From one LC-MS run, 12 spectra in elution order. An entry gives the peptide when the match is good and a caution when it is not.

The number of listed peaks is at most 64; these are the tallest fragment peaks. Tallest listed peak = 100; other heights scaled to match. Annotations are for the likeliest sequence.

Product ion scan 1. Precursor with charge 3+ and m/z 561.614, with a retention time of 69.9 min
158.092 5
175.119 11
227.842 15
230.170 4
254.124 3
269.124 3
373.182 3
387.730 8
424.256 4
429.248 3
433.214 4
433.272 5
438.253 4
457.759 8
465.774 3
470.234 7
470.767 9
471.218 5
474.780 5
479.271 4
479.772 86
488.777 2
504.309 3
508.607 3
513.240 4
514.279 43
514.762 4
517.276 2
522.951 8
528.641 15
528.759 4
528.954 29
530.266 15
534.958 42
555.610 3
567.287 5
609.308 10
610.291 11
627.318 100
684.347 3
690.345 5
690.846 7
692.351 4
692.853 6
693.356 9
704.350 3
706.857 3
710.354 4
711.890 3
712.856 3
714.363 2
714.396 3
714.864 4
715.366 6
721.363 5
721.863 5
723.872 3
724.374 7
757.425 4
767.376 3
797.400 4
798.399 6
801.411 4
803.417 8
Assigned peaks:
| m/z | ion |
|---|---|
| 175.119 | y1 |
| 433.214 | y5 |
| 530.266 | y6 |
| 627.318 | y7 |
| 433.272 | b2 |
| 504.309 | b3 |
| 387.730 | b6^2 |
| 438.253 | b7^2 |
| 528.759 | b8^2 |
| 158.092 | y1-17 |
| 513.240 | y6-17 |
| 609.308 | y7-18 |
| 610.291 | y7-17 |
| 710.354 | y8-98 |
| 757.425 | b6-17 |
| 429.248 | b7-18^2 |
| 479.772 | b8-98^2 |
| 528.954 | parent-98^3 |
| 555.610 | parent-18^3 |
| 269.124 | internal PGGG |
Assignment: [+304.2071]-GAAGGRTT[+79.9663]PPGGGSR
P(correct): 90%
Other contenders: [+304.2071]-GAAGGRT[+79.9663]TPPGGGSR 5%
Calculated monoisotopic mass: 1681.8222 Da
Share of listed intensity explained: 51%
Source protein: Zinc finger protein 837 (ZNF837, Q96EG3)
Residues: 52-66
Measured neutral mass: 1681.820 Da

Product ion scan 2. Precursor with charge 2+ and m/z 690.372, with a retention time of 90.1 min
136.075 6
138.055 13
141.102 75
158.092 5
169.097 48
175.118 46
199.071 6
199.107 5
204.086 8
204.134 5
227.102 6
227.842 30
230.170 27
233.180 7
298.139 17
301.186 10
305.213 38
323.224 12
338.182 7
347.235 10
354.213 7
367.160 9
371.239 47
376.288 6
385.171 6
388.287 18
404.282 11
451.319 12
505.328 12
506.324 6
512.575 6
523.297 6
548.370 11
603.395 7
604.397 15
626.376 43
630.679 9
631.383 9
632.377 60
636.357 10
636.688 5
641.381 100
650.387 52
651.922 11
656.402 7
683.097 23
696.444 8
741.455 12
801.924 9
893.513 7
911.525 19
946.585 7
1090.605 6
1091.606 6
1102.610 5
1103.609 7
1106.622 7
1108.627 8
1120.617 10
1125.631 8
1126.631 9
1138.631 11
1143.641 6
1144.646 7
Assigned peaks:
| m/z | ion |
|---|---|
| 175.118 | y1 |
| 371.239 | y3 |
| 404.282 | b1 |
| 505.328 | b2 |
| 604.397 | b3 |
| 741.455 | b4 |
| 158.092 | y1-17 |
| 354.213 | y3-17 |
| 911.525 | b6-98 |
| 376.288 | a1 |
| 641.381 | parent-98^2 |
| 338.182 | internal TVH |
| 305.213 | tag ion |
Assignment: [+304.2071]-VTVHST[+79.9663]PVR
P(correct): 80%
Other contenders: [+304.2071]-VTVHS[+79.9663]TPVR 20%
Source protein: G2 and S phase-expressed protein 1 (GTSE1, Q9NYZ3)
Residues: 503-511
Measured neutral mass: 1378.729 Da

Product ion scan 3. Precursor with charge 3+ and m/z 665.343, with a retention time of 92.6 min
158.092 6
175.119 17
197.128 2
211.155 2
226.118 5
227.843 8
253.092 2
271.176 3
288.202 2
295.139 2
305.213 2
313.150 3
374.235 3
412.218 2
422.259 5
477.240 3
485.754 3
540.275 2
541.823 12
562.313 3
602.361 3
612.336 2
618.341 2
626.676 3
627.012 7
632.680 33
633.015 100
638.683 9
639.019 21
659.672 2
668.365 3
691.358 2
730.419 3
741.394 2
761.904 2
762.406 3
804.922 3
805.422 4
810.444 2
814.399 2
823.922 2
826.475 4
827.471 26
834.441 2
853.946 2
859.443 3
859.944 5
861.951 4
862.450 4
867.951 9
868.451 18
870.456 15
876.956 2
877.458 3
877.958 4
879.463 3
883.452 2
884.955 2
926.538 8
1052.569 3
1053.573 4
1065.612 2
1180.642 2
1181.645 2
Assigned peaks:
| m/z | ion |
|---|---|
| 175.119 | y1 |
| 288.202 | y2 |
| 602.361 | y5 |
| 730.419 | y6 |
| 827.471 | y7 |
| 926.538 | y8 |
| 541.823 | y9^2 |
| 761.904 | y13^2 |
| 158.092 | y1-17 |
| 271.176 | y2-17 |
| 810.444 | y7-17 |
| 1065.612 | y9-17 |
| 1180.642 | y10-17 |
| 562.313 | b3-98 |
| 814.399 | b5-98 |
| 485.754 | b6-98^2 |
| 691.358 | b10-98^2 |
| 804.922 | b12-98^2 |
| 632.680 | parent-98^3 |
| 295.139 | internal PQS-18 |
| 313.150 | internal PQS |
| 412.218 | internal VPQS |
| 540.275 | internal PQSVQ |
| 305.213 | tag ion |
| 762.406 | y13^2 isotope |
| 805.422 | b12-98^2 isotope |
| 1181.645 | y10-17 isotope |
Assignment: [+304.2071]-S[+79.9663]TSHDRVPQSVQIR
P(correct): 90%
Calculated monoisotopic mass: 1993.0067 Da
Share of listed intensity explained: 36%
Source protein: Rho GTPase-activating protein 21 (ARHGAP21, Q5T5U3)
Residues: 441-454
Measured neutral mass: 1993.007 Da

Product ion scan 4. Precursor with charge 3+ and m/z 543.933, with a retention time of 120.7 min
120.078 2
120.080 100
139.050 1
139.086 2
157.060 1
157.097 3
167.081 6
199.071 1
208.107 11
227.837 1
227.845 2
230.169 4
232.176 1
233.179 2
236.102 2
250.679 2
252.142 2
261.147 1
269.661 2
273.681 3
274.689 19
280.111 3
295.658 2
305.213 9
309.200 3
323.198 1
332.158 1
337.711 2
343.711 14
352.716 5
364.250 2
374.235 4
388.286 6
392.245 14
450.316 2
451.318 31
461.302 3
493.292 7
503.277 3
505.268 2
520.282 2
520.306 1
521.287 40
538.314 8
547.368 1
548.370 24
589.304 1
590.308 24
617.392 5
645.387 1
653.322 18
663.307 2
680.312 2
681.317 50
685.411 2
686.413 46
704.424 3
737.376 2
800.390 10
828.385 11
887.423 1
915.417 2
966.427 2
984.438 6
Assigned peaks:
| m/z | ion |
|---|---|
| 451.318 | y1 |
| 548.370 | y2 |
| 274.689 | y2^2 |
| 392.245 | b1 |
| 521.287 | b2 |
| 681.317 | b3 |
| 828.385 | b4 |
| 915.417 | b5 |
| 617.392 | y3-98 |
| 309.200 | y3-98^2 |
| 704.424 | y4-98 |
| 352.716 | y4-98^2 |
| 503.277 | b2-18 |
| 663.307 | b3-18 |
| 984.438 | b6-98 |
| 364.250 | a1 |
| 493.292 | a2 |
| 653.322 | a3 |
| 800.390 | a4 |
| 887.423 | a5 |
| 120.080 | imm. F |
| 305.213 | tag ion |
Assignment: [+304.2071]-SEC[+57.0215]FSS[+79.9663]PK[+304.2071]
P(correct): 99%
Calculated monoisotopic mass: 1628.7767 Da
Share of listed intensity explained: 67%
Source protein: ORC ubiquitin ligase 1 (OBI1, Q5W0B1)
Residues: 456-463
Measured neutral mass: 1628.777 Da

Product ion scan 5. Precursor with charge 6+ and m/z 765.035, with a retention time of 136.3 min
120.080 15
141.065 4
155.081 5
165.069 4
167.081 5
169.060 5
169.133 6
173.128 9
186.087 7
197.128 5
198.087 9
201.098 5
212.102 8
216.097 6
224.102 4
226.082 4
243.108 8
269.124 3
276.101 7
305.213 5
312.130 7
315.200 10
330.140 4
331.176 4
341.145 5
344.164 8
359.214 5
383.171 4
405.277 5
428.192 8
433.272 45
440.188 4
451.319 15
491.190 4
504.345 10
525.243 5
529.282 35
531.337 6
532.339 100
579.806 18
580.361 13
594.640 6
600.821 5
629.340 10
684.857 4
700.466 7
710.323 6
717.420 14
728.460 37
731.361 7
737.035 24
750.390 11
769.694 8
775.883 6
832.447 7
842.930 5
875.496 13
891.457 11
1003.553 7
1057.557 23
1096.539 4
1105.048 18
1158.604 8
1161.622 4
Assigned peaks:
| m/z | ion |
|---|---|
| 451.319 | y1 |
| 580.361 | y2 |
| 717.420 | y3 |
| 359.214 | y3^2 |
| 832.447 | y4 |
| 1057.557 | y6 |
| 529.282 | y6^2 |
| 1158.604 | y7 |
| 579.806 | y7^2 |
| 629.340 | y8^2 |
| 750.390 | y10^2 |
| 842.930 | y12^2 |
| 891.457 | y13^2 |
| 594.640 | y13^3 |
| 769.694 | y18^3 |
| 433.272 | b1 |
| 532.339 | b2 |
| 728.460 | b4 |
| 875.496 | b5 |
| 1003.553 | b6 |
| 1161.622 | b8 |
| 684.857 | y9-17^2 |
| 1105.048 | y18-98^2 |
| 405.277 | a1 |
| 504.345 | a2 |
| 700.466 | a4 |
| 155.081 | internal PG |
| 169.133 | internal VP-28 |
| 186.087 | internal QG |
| 197.128 | internal VP |
| 198.087 | internal SQ-18 |
| 212.102 | internal PGG |
| 216.097 | internal SQ |
| 243.108 | internal QN |
| 276.101 | internal M[+15.9949]Q |
| 330.140 | internal QGGS |
| 341.145 | internal PQD |
| 344.164 | internal PVM[+15.9949] |
| 525.243 | internal PGQNQ |
| 120.080 | imm. F |
| 305.213 | tag ion |
Assignment: [+304.2071]-QVPVM[+15.9949]QGTGM[+15.9949]QGASIQGGSQPGGFS[+79.9663]PGQNQVTPQDHEK[+304.2071]
P(correct): 80%
Measured neutral mass: 4584.166 Da

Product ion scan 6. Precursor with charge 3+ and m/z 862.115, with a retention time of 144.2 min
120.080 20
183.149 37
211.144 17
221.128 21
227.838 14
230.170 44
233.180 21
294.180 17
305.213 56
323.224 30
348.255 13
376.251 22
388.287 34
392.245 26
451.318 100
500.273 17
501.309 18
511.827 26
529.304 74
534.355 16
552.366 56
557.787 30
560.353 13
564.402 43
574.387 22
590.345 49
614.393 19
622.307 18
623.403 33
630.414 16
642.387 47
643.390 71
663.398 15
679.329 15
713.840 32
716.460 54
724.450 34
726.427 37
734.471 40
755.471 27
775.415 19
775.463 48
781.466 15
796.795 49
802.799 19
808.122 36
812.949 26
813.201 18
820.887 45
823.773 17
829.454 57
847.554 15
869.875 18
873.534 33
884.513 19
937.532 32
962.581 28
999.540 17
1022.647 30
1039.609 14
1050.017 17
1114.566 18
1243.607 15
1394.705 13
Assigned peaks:
| m/z | ion |
|---|---|
| 451.318 | y1 |
| 937.532 | y5 |
| 376.251 | b1 |
| 590.345 | b3 |
| 1022.647 | b4 |
| 511.827 | b4^2 |
| 560.353 | b5^2 |
| 534.355 | y2-64 |
| 663.398 | y3-64 |
| 873.534 | y5-64 |
| 643.390 | b7-98^2 |
| 775.415 | b9-98^2 |
| 348.255 | a1 |
| 829.454 | parent-98^3 |
| 305.213 | tag ion |
Assignment: [+304.2071]-AVDK[+304.2071]PPS[+79.9663]PS[+79.9663]PIEM[+15.9949]K[+304.2071]
P(correct): 99%
Calculated monoisotopic mass: 2583.3242 Da
Share of listed intensity explained: 29%
Source protein: BCL11 transcription factor A (BCL11A, Q9H165)
Residues: 80-93
Measured neutral mass: 2583.323 Da

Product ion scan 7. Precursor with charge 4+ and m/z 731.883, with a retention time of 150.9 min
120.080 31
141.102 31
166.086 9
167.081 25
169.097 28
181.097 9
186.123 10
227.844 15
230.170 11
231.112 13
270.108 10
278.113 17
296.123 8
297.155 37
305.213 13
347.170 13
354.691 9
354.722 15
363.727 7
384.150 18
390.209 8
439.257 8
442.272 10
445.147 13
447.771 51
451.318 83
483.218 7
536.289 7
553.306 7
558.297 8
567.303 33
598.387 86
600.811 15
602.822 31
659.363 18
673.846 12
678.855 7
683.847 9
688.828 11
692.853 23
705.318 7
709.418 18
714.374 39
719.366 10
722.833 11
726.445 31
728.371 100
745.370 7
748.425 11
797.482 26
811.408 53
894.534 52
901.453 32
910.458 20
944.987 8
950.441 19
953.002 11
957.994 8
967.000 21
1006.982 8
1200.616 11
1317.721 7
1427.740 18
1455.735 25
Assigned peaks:
| m/z | ion |
|---|---|
| 451.318 | y1 |
| 598.387 | y2 |
| 726.445 | y3 |
| 363.727 | y3^2 |
| 797.482 | y4 |
| 894.534 | y5 |
| 447.771 | y5^2 |
| 748.425 | b4 |
| 536.289 | b7^2 |
| 1200.616 | b8 |
| 600.811 | b8^2 |
| 692.853 | b10^2 |
| 1455.735 | b11 |
| 728.371 | b11^2 |
| 709.418 | y3-17 |
| 439.257 | y5-17^2 |
| 683.847 | b10-18^2 |
| 719.366 | b11-18^2 |
| 811.408 | b13-98^2 |
| 910.458 | b15-98^2 |
| 950.441 | b15-18^2 |
| 967.000 | b16-98^2 |
| 1006.982 | b16-18^2 |
| 1427.740 | a11 |
| 141.102 | internal AP-28 |
| 169.097 | internal AP |
| 297.155 | internal PAQ |
| 347.170 | internal AQF |
| 120.080 | imm. F |
| 305.213 | tag ion |
Assignment: [+304.2071]-EASRPPEEPSAPS[+79.9663]PTLPAQFK[+304.2071]
P(correct): 95%
Calculated monoisotopic mass: 2923.4978 Da
Share of listed intensity explained: 65%
Source protein: Negative elongation factor A (NELFA, Q9H3P2)
Residues: 351-371
Measured neutral mass: 2923.503 Da

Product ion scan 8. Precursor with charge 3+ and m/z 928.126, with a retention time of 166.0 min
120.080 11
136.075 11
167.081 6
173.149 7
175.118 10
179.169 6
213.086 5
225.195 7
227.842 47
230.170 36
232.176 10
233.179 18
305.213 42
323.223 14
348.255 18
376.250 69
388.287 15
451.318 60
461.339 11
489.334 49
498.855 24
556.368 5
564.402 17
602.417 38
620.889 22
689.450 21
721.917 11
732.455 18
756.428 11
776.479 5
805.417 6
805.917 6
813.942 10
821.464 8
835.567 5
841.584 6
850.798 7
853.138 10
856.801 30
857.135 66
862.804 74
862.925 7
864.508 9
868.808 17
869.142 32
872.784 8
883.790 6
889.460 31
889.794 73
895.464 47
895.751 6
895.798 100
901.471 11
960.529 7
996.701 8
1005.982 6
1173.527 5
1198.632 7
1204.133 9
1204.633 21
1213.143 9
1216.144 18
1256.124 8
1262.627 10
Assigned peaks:
| m/z | ion |
|---|---|
| 451.318 | y1 |
| 564.402 | y2 |
| 996.701 | y3 |
| 498.855 | y3^2 |
| 556.368 | y4^2 |
| 620.889 | y5^2 |
| 721.917 | y7^2 |
| 805.417 | y8^2 |
| 862.925 | y9^2 |
| 376.250 | b1 |
| 489.334 | b2 |
| 602.417 | b3 |
| 689.450 | b4 |
| 776.479 | b5 |
| 1173.527 | b8 |
| 756.428 | y8-98^2 |
| 813.942 | y9-98^2 |
| 960.529 | b7-98 |
| 348.255 | a1 |
| 461.339 | a2 |
| 895.464 | parent-98^3 |
| 305.213 | tag ion |
| 805.917 | y8^2 isotope |
| 895.798 | parent-98^3 isotope |
Assignment: [+304.2071]-AIISSS[+79.9663]DDS[+79.9663]SDEDK[+304.2071]LK[+304.2071]
P(correct): 65%
Other contenders: [+304.2071]-AIISS[+79.9663]SDDS[+79.9663]SDEDK[+304.2071]LK[+304.2071] 15%; [+304.2071]-AIISSS[+79.9663]DDSS[+79.9663]DEDK[+304.2071]LK[+304.2071] 15%
Source protein: RNA polymerase-associated protein CTR9 homolog (CTR9, Q6PD62)
Residues: 1012-1027
Measured neutral mass: 2781.356 Da

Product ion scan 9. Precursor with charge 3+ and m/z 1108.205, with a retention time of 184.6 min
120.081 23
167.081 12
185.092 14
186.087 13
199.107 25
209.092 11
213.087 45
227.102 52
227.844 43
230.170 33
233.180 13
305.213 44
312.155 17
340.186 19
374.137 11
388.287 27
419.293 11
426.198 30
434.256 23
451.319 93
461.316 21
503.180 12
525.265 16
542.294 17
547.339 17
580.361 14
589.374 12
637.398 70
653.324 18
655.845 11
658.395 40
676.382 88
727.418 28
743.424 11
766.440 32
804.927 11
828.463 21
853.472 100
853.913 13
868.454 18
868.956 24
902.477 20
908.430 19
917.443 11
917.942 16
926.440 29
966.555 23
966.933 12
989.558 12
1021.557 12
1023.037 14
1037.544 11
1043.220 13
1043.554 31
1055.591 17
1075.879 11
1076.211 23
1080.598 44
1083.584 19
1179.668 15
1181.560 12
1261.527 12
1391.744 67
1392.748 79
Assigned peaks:
| m/z | ion |
|---|---|
| 451.319 | y1 |
| 637.398 | y2 |
| 766.440 | y3 |
| 853.472 | y4 |
| 966.555 | y5 |
| 1080.598 | y6 |
| 1179.668 | y7 |
| 1391.744 | y9 |
| 461.316 | b1 |
| 589.374 | b2 |
| 658.395 | b3-98 |
| 926.440 | b5-98 |
| 1181.560 | b8-98 |
| 1261.527 | b8-18 |
| 917.443 | b14-98^2 |
| 312.155 | internal PDV |
| 340.186 | internal PEL |
| 426.198 | internal PDVN |
| 525.265 | internal PELGQ |
| 653.324 | internal PELGQQ |
| 305.213 | tag ion |
| 917.942 | b14-98^2 isotope |
| 1392.748 | y9 isotope |
Assignment: [+304.2071]-RQS[+79.9663]ST[+79.9663]PSAPELGQQPDVNISEWK[+304.2071]
P(correct): 40%
Other contenders: [+304.2071]-RQSS[+79.9663]T[+79.9663]PSAPELGQQPDVNISEWK[+304.2071] 40%; [+304.2071]-RQS[+79.9663]S[+79.9663]TPSAPELGQQPDVNISEWK[+304.2071] 10%
Source protein: Phosphorylase b kinase regulatory subunit beta (PHKB, Q93100)
Residues: 698-720
Measured neutral mass: 3321.593 Da

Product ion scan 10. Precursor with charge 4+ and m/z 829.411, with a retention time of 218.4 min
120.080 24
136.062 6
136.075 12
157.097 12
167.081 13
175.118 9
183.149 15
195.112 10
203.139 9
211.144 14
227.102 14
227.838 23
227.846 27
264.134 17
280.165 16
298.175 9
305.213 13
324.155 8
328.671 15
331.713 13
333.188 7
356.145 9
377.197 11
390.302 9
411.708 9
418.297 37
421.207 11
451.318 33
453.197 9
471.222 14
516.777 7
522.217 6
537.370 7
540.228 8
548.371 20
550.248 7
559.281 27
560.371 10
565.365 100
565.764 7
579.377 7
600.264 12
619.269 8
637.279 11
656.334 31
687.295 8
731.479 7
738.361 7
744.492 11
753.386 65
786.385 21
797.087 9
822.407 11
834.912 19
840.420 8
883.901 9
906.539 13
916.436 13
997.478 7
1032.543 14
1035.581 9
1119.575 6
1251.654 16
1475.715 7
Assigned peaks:
| m/z | ion |
|---|---|
| 175.118 | y1 |
| 333.188 | y3 |
| 559.281 | y5 |
| 656.334 | y6 |
| 328.671 | y6^2 |
| 753.386 | y7 |
| 377.197 | y7^2 |
| 565.764 | y10^2 |
| 883.901 | y16^2 |
| 418.297 | b1 |
| 565.365 | b2 |
| 906.539 | b5 |
| 1035.581 | b6 |
| 1251.654 | b8 |
| 822.407 | y8-98 |
| 411.708 | y8-98^2 |
| 1032.543 | y10-98 |
| 516.777 | y10-98^2 |
| 1119.575 | y11-98 |
| 786.385 | y15-98^2 |
| 834.912 | y16-98^2 |
| 390.302 | a1 |
| 537.370 | a2 |
| 183.149 | internal PL-28 |
| 195.112 | internal PP |
| 211.144 | internal PL |
| 227.102 | internal PE |
| 280.165 | internal SPL-18 |
| 298.175 | internal SPL |
| 324.155 | internal PPE |
| 356.145 | internal PEE |
| 421.207 | internal PPPE |
| 453.197 | internal PPEE |
| 471.222 | internal PPFE |
| 540.228 | internal PPEES |
| 550.248 | internal PPPEE |
| 600.264 | internal PPFEE |
| 637.279 | internal PPPEES |
| 687.295 | internal PPFEES |
| 120.080 | imm. F |
| 305.213 | tag ion |
Assignment: [+304.2071]-LFPPFEESPLSPPPEESPLS[+79.9663]PPPEASR
P(correct): 99%
Calculated monoisotopic mass: 3313.6120 Da
Share of listed intensity explained: 70%
Source protein: Histone-lysine N-methyltransferase 2D (KMT2D, O14686)
Residues: 599-625
Measured neutral mass: 3313.615 Da

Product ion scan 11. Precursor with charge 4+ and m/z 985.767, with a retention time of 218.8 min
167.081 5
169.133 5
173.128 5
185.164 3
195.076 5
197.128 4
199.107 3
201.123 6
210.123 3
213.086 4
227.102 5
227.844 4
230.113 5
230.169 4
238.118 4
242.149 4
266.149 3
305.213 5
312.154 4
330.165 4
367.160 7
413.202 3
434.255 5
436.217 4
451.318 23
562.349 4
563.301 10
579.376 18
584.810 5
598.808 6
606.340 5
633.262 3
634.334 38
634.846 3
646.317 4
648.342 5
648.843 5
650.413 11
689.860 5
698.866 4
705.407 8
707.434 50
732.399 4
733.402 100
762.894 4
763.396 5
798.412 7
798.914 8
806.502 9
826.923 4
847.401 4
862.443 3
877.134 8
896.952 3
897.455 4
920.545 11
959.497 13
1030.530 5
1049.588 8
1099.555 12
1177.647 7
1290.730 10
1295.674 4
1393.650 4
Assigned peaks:
| m/z | ion |
|---|---|
| 451.318 | y1 |
| 579.376 | y2 |
| 650.413 | y3 |
| 707.434 | y4 |
| 806.502 | y5 |
| 920.545 | y6 |
| 1049.588 | y7 |
| 1177.647 | y8 |
| 1290.730 | y9 |
| 434.255 | b1 |
| 563.301 | b2 |
| 634.334 | b3 |
| 733.402 | b4 |
| 959.497 | b6 |
| 1030.530 | b7 |
| 1393.650 | b10 |
| 562.349 | y2-17 |
| 1099.555 | b8-98 |
| 1295.674 | b10-98 |
| 606.340 | a3 |
| 705.407 | a4 |
| 169.133 | internal VP-28 |
| 173.128 | internal VT-28 |
| 197.128 | internal VP |
| 199.107 | internal PE-28 |
| 201.123 | internal VT |
| 227.102 | internal PE |
| 230.113 | internal TQ |
| 242.149 | internal IQ |
| 312.154 | internal TVE-18 |
| 330.165 | internal TVE |
| 305.213 | tag ion |
Assignment: [+304.2071]-EEAVPEAS[+79.9663]PVTQAGASVITVETVIQENVGAQK[+304.2071]
P(correct): 99%
Calculated monoisotopic mass: 3939.0375 Da
Share of listed intensity explained: 74%
Source protein: Band 4.1-like protein 2 (EPB41L2, O43491)
Residues: 791-822
Measured neutral mass: 3939.039 Da

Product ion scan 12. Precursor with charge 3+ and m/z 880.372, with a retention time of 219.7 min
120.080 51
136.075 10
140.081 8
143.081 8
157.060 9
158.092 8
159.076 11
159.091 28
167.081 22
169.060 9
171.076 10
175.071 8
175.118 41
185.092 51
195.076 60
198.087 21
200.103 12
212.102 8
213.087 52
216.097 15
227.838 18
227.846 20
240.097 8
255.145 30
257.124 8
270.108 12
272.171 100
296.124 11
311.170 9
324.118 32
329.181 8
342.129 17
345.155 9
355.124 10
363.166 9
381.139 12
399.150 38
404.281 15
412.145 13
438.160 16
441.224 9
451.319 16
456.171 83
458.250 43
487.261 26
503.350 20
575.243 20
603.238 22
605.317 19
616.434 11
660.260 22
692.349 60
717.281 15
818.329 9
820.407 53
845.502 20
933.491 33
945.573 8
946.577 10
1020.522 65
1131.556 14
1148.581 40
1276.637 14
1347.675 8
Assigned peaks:
| m/z | ion |
|---|---|
| 175.118 | y1 |
| 272.171 | y2 |
| 458.250 | y3 |
| 605.317 | y4 |
| 692.349 | y5 |
| 820.407 | y6 |
| 933.491 | y7 |
| 1020.522 | y8 |
| 1148.581 | y9 |
| 1276.637 | y10 |
| 1347.675 | y11 |
| 158.092 | y1-17 |
| 255.145 | y2-17 |
| 441.224 | y3-17 |
| 1131.556 | y9-17 |
| 213.087 | b2-98 |
| 342.129 | b3-98 |
| 399.150 | b4-98 |
| 456.171 | b5-98 |
| 603.238 | b6-98 |
| 660.260 | b7-98 |
| 717.281 | b8-98 |
| 818.329 | b9-98 |
| 157.060 | internal SS-18 |
| 159.076 | internal GT |
| 175.071 | internal SS |
| 198.087 | internal QS-18 |
| 200.103 | internal AQ |
| 216.097 | internal QS |
| 257.124 | internal QQ |
| 311.170 | internal QSL-18 |
| 329.181 | internal QSL |
| 345.155 | internal QSF-18 |
| 363.166 | internal QSF |
| 120.080 | imm. F |
| 159.091 | imm. W |
Assignment: [+42.0106]-S[+79.9663]TEGGFGGTSSSDAQQSLQSFWPR
P(correct): 65%
Other contenders: [+42.0106]-ST[+79.9663]EGGFGGTSSSDAQQSLQSFWPR 35%
Source protein: Nuclear transcription factor Y subunit gamma (NFYC, Q13952)
Residues: 2-25
Measured neutral mass: 2638.094 Da

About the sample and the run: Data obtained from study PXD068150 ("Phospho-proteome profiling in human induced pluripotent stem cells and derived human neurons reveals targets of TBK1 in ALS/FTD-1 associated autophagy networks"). The specimen is from Homo sapiens. Sample conditions: method: TMTpro 18-plex, Orbitrap HCD MS2. Digestion: trypsin. Fragmented using HCD.